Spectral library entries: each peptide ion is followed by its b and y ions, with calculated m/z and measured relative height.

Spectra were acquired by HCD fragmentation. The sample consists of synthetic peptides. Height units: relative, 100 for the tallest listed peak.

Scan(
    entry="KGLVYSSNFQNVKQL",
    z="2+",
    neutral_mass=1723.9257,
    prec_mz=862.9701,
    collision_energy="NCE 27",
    ms2={388.255: (100.0, "y3"), 797.423: (91.5, "b14 2+"), 398.276: (78.9, "b4"), 1337.685: (78.9, "b12"), 260.160: (46.5, "y2"), 1238.616: (42.3, "b11"), 561.340: (36.6, "b5"), 1124.573: (36.6, "b10"), 1327.664: (26.8, "y11"), 619.812: (24.0, "b11 2+"), 849.446: (24.0, "b8"), 996.515: (24.0, "b9"), 1465.780: (22.5, "b13"), 299.208: (19.7, "b3"), 669.346: (19.7, "b12 2+"), 1164.601: (18.3, "y10"), 648.372: (16.9, "b6"), 186.124: (15.5, "b2"), 562.790: (15.5, "b10 2+"), 487.324: (14.1, "y4"), 735.404: (14.1, "b7"), 498.761: (12.7, "b9 2+"), 601.367: (11.3, "y5"), 1077.569: (9.9, "y9"), 733.394: (8.5, "b13 2+"), 876.494: (8.5, "y7"), 729.425: (7.0, "y6"), 1426.733: (7.0, "y12"), 132.102: (5.6, "y1"), 1596.838: (5.6, "y14")}
)

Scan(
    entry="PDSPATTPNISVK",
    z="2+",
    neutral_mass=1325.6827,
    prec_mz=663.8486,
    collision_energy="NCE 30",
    ms2={300.119: (100.0, "b3"), 1027.578: (98.0, "y10"), 213.087: (92.0, "b2"), 657.393: (91.0, "y6"), 859.488: (62.0, "y8"), 758.441: (41.0, "y7"), 930.525: (41.0, "y9"), 514.293: (40.0, "y10 2+"), 1114.610: (39.0, "y11"), 1229.637: (25.0, "y12"), 557.809: (24.0, "y11 2+"), 333.213: (21.0, "y3"), 147.113: (20.0, "y1"), 468.209: (11.0, "b5"), 670.304: (8.0, "b7"), 246.181: (6.0, "y2"), 569.257: (5.0, "b6"), 397.172: (4.0, "b4"), 446.297: (4.0, "y4"), 560.340: (3.0, "y5"), 1081.516: (3.0, "b11"), 615.322: (2.0, "y12 2+"), 994.484: (2.0, "b10")}
)

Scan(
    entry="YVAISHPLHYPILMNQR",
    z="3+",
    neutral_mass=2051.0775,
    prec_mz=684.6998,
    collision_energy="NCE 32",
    ms2={871.482: (100.0, "y7"), 895.480: (62.0, "y15 2+"), 263.139: (43.0, "b2"), 661.345: (39.0, "y5"), 334.176: (24.0, "b3"), 1034.545: (23.0, "y8"), 1381.741: (23.0, "y11"), 436.245: (22.0, "y7 2+"), 691.374: (22.0, "y11 2+"), 803.420: (14.0, "y13 2+"), 548.261: (13.0, "y4"), 509.777: (12.0, "b9 2+"), 774.429: (12.0, "y6"), 859.962: (12.0, "y14 2+"), 1018.547: (12.0, "b9"), 1171.604: (10.0, "y9"), 175.119: (9.0, "y1"), 586.306: (8.0, "y9 2+"), 417.220: (7.0, "y3"), 759.904: (7.0, "y12 2+"), 945.014: (7.0, "y16 2+"), 881.488: (6.0, "b8"), 671.351: (5.0, "b6"), 1181.610: (5.0, "b10"), 517.776: (4.0, "y8 2+"), 303.178: (3.0, "y2"), 591.309: (3.0, "b10 2+"), 1284.688: (3.0, "y10"), 447.260: (2.0, "b4"), 639.835: (2.0, "b11 2+"), 696.377: (2.0, "b12 2+"), 875.461: (2.0, "b15 2+")}
)

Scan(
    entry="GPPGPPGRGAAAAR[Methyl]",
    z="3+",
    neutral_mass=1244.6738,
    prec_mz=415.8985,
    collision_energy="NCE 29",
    ms2={546.307: (100.0, "y12 2+"), 497.781: (14.0, "y11 2+"), 155.081: (9.0, "b2"), 469.270: (8.0, "y10 2+"), 189.135: (2.0, "y1"), 420.744: (1.0, "y9 2+")}
)

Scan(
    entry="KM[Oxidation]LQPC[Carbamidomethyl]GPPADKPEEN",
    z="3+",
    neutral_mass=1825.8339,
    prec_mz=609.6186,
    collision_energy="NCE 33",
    ms2={899.411: (100.0, "y8"), 498.735: (90.0, "y9 2+"), 517.280: (70.0, "b4"), 831.385: (65.0, "b7"), 488.199: (39.0, "y4"), 450.209: (29.0, "y8 2+"), 133.061: (24.0, "y1"), 655.788: (21.0, "y12 2+"), 996.463: (21.0, "y9"), 616.294: (18.0, "y5"), 1053.485: (18.0, "y10"), 802.358: (17.0, "y7"), 731.321: (16.0, "y6"), 774.364: (10.0, "b6"), 195.114: (9.0, "b3 2+"), 259.144: (8.0, "b4 2+"), 614.333: (7.0, "b5"), 307.670: (6.0, "b5 2+"), 416.196: (6.0, "b7 2+"), 276.138: (4.0, "b2"), 389.222: (4.0, "b3"), 464.723: (4.0, "b8 2+"), 262.103: (3.0, "y2"), 387.685: (3.0, "b6 2+"), 527.246: (3.0, "y10 2+"), 607.261: (2.0, "y11 2+"), 783.376: (2.0, "b14 2+"), 847.897: (2.0, "b15 2+")}
)

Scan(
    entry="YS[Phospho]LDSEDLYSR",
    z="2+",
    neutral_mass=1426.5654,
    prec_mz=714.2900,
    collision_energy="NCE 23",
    ms2={984.427: (100.0, "y8"), 869.400: (75.0, "y7"), 1097.511: (51.0, "y9"), 653.325: (49.0, "y5"), 331.069: (38.0, "b2"), 262.151: (37.0, "y2"), 425.214: (32.0, "y3"), 782.368: (27.0, "y6"), 538.298: (24.0, "y4"), 559.180: (23.0, "b4"), 1264.509: (12.0, "y10"), 175.119: (10.0, "y1"), 549.259: (7.0, "y9 2+"), 444.153: (6.0, "b3"), 890.282: (6.0, "b7"), 646.212: (5.0, "b5"), 1003.366: (5.0, "b8")}
)

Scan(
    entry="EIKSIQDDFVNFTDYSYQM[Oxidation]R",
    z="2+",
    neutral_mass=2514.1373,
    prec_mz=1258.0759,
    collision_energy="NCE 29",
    ms2={1340.558: (100.0, "y10"), 863.372: (87.5, "y6"), 1137.013: (87.5, "y18 2+"), 1079.446: (58.3, "y8"), 458.261: (50.0, "b4"), 700.308: (45.8, "y5"), 1586.694: (45.8, "y12"), 929.457: (41.7, "b8"), 814.430: (37.5, "b7"), 978.399: (37.5, "y7"), 1439.626: (37.5, "y11"), 571.345: (33.3, "b5"), 1175.594: (33.3, "b10"), 613.276: (29.2, "y4"), 1701.721: (29.2, "y13"), 1816.748: (29.2, "y14"), 1944.807: (29.2, "y15"), 175.119: (25.0, "y1"), 699.404: (25.0, "b6"), 450.213: (20.8, "y3"), 1076.526: (20.8, "b9"), 1289.637: (20.8, "b11"), 371.229: (16.7, "b3"), 1436.706: (16.7, "b12"), 322.154: (12.5, "y2"), 1815.844: (8.3, "b15")}
)

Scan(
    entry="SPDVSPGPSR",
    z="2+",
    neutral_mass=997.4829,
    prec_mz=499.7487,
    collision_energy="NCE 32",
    ms2={600.310: (100.0, "y6"), 513.278: (99.0, "y5"), 300.119: (62.0, "b3"), 814.405: (39.0, "y8"), 456.233: (30.0, "y9 2+"), 699.378: (29.0, "y7"), 399.187: (23.0, "b4"), 185.092: (18.0, "b2"), 486.219: (11.0, "b5"), 416.225: (8.0, "y4"), 257.143: (4.0, "y5 2+"), 300.659: (3.0, "y6 2+"), 359.204: (3.0, "y3"), 175.119: (2.0, "y1"), 911.458: (1.0, "y9")}
)